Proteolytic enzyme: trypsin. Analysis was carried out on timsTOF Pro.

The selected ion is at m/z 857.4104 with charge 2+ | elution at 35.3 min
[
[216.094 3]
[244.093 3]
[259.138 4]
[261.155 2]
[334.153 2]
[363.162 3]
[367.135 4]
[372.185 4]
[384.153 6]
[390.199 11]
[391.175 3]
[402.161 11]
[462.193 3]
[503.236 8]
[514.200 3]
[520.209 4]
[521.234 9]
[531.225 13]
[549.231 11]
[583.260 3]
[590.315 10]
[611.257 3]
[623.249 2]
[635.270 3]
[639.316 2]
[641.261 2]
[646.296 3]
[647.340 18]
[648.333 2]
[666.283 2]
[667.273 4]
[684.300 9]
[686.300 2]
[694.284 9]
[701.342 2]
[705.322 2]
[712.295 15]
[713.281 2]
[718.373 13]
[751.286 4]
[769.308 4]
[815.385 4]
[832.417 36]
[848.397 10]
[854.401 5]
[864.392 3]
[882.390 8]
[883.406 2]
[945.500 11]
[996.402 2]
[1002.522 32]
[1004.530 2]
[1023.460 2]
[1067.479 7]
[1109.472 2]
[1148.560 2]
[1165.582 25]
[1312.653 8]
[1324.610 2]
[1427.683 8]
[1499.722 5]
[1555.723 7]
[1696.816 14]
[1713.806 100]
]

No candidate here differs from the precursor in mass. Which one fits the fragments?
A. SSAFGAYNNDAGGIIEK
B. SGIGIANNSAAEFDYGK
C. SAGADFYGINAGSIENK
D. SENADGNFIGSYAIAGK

Answer: C (SAGADFYGINAGSIENK).

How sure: 0.99
Fragment matches:
216.094  b3
244.093  int. EN
261.155  y2
372.185  y3-H2O
384.153  b5-H2O
390.199  y3
402.161  b5
521.234  a6
531.225  b6-H2O
549.231  b6
590.315  y5
647.340  y6
684.300  a7
694.284  b7-H2O
701.342  y7-NH3
712.295  b7
718.373  y7
769.308  b8
815.385  y8-NH3
832.417  y8
848.397  precursor-H2O²⁺
854.401  a9
864.392  b9-H2O
882.390  b9
945.500  y9
1002.522  y10
1067.479  b11
1148.560  y11-NH3
1165.582  y11
1312.653  y12
1324.610  b14
1427.683  y13
1555.723  y15
1713.806  precursor